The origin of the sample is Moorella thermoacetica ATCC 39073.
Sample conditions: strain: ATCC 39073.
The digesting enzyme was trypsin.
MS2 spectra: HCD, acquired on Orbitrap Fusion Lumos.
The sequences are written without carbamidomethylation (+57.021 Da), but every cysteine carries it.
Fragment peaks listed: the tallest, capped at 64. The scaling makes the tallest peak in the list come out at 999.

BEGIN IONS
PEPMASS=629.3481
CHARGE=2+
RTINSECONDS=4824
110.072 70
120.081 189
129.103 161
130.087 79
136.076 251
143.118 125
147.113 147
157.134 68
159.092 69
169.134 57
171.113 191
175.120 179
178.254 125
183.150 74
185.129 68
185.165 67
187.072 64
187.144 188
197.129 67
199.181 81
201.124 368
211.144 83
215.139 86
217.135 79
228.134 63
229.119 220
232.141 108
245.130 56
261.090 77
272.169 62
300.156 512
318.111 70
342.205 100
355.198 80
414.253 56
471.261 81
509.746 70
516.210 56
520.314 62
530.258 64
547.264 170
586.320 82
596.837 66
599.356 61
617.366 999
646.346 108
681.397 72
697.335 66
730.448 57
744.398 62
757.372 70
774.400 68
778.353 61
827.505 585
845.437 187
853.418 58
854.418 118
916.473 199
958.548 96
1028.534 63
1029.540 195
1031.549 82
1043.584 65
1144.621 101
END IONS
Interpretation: LGEMPLPPYIK
How sure: 0.99
Explained intensity: 42%
Bonds covered: 7 of 10
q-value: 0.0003
Precursor neutral mass: 1256.682 Da
Residues the ladder does not order: L1-G2, P8-I10
Matched peaks: 617.37: y5; 827.51: y7; 300.16: b3; 136.08: imm Y; 171.11: b2; 129.10: y1-H2O; 147.11: y1; 143.12: a2; 958.55: y8; 471.26: y8-NH3^2+; 130.09: y1-NH3; 681.40: internal PLPPYI; 318.11: internal GEM; 520.31: y4; 730.45: y6; 414.25: y7^2+